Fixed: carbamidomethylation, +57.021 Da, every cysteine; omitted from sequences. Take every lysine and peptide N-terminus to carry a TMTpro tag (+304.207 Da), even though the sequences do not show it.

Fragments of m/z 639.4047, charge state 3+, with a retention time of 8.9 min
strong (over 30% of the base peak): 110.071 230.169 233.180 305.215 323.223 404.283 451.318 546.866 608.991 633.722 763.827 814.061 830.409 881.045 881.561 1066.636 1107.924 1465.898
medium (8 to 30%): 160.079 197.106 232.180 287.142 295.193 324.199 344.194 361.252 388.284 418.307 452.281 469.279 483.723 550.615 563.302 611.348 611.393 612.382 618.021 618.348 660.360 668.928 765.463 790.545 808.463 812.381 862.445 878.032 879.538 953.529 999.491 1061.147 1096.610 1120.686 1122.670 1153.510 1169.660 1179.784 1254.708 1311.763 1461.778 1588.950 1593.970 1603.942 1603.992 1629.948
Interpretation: IKLEMLEK
Match probability: 0.90
PTMs: only the fixed ones | Calculated mass: 1915.1998 Da | Backbone bonds with an ion: 5 of 7 | Species: Homo sapiens | Observed mass: 1915.192 Da
Annotated peaks:
whole tag	305.215
y1	451.318
b4++	546.866
b5++	612.382
prec-NH3+++	633.722
b6++	668.928
y5	953.529
b7	1465.898

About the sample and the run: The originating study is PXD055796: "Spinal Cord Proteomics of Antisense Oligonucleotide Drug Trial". Material from Homo sapiens was analysed. Sample details: run type: fraction series; material: spinal cord tissue; extract: high-pH reversed-phase peptide fraction; fraction: 28. The protease used was trypsin. The instrument in this experiment was Orbitrap Astral; ions were fragmented by HCD.